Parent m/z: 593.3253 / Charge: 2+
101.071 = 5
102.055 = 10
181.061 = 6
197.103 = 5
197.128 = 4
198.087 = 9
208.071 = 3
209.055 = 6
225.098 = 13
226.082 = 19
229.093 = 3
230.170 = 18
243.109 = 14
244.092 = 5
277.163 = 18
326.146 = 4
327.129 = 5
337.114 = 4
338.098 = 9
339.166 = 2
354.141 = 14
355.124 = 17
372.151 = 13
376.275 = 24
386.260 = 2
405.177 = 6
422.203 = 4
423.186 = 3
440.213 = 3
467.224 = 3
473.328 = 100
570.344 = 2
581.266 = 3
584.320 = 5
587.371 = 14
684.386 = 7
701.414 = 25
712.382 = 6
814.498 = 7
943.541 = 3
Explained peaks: 376.275 y1 +K(tmt); 473.328 y2 +P; 587.371 y3 +N; 701.414 y4 +N; 814.498 y5 +I; 943.541 y6 +E; 243.109 b2 +QN; 372.151 b3 +E; 570.344 y3-NH3; 684.386 y4-NH3; 225.098 b2-H2O; 226.082 b2-NH3; 354.141 b3-H2O; 355.124 b3-NH3; 467.224 b4-H2O; 581.266 b5-H2O; 101.071 a1; 584.320 p-H2O^2+; 229.093 int NN; 244.092 int NE; 326.146 int NNP; 102.055 imm E; 230.170 tag ion
Peptide call: QNEINNPK(tmt)
Certainty: almost certain, 99%
PTMs: a TMT 6/10/11-plex tag on K8
Calculated mass: 1184.6352 Da
Matched intensity: 78%
Bond coverage: 6 of 7
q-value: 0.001
Source protein: Splicing factor 3A subunit 1 (Sf3a1, D3ZQM0)
Location: 73-80
Observed mass: 1184.636 Da

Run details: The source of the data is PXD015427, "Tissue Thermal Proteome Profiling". Source organism: Rattus norvegicus. Digested with trypsin. The mass spectrometer used was Q Exactive, with HCD as the fragmentation method.